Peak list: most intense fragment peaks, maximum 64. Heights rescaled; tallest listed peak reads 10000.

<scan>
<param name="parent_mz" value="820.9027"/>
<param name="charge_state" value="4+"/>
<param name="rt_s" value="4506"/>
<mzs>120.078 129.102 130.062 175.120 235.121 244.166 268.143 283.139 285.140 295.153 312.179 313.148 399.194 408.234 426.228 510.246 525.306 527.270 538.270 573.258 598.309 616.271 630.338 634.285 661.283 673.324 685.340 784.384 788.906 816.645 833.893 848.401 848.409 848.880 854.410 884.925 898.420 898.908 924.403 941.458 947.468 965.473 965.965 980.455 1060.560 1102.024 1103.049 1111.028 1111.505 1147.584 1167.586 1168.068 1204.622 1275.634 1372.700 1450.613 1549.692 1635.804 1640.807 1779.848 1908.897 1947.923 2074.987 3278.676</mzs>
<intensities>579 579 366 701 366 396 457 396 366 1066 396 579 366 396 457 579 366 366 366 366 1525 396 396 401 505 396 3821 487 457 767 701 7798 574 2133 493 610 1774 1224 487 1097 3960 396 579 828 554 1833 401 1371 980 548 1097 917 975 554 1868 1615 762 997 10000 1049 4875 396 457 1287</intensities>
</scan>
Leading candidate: RESLC(gsh)VREGDVFVIPAGSIVYSANTHR
Confidence in the match: likely, 75%
Assigned peaks: 120.08 F immonium, 175.12 y1, 235.12 b4-NH3++, 268.14 b2-H2O, 295.15 y2-NH3, 312.18 y2, 510.25 y4-NH3, 525.31 PAGSIV internal, 527.27 y4, 598.31 y5, 685.34 y6, 816.65 precursor-NH3++++, 848.40 y7, 848.88 b12++, 898.42 b13++, 947.47 y8, 1060.56 y9, 1102.02 b18-H2O++, 1111.03 b18++, 1147.58 y10, 1167.59 b19++, 1204.62 y11, 1275.63 y12, 1372.70 y13, 1450.61 b10, 1549.69 b11, 1640.81 precursor++, 1908.90 b14

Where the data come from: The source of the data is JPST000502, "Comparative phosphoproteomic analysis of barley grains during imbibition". The sample: organism: Hordeum vulgare; strain: Golden Promise; material: embryo; extract: phosphopeptide enrichment (HAMMOC, titania). Digested with trypsin. Mass spectrometer used: TripleTOF 5600.